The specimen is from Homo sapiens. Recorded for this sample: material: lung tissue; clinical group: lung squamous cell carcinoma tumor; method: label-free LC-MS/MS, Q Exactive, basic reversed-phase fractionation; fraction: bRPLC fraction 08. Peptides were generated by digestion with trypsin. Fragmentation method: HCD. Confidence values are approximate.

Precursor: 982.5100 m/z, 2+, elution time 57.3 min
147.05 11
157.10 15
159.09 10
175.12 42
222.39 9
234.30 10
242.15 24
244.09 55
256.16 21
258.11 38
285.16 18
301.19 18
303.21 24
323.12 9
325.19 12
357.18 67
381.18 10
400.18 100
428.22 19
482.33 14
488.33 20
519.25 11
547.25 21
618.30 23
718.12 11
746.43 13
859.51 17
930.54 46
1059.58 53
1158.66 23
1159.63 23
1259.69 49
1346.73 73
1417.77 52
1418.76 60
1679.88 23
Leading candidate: [+43.0058]-LQDFASTVEALEEGKKR (99%)
Molecular formula: C84H138N24O30; Cleavages seen: 13 of 16; Protein: Myosin-11 (MYH11, P35749)
Assignments:
mz,ion
400.18,b(3)
1346.73,y(12)
1418.76,y(13) M+1
244.09,int(QD)
1059.58,y(9)
1417.77,y(13)
1259.69,y(11)
930.54,y(8)
175.12,y(1)
303.21,y(2)
1679.88,y(15)
1158.66,y(10)
547.25,b(4)
488.33,y(4)
285.16,b(2)
859.51,y(7)
157.10,b(1)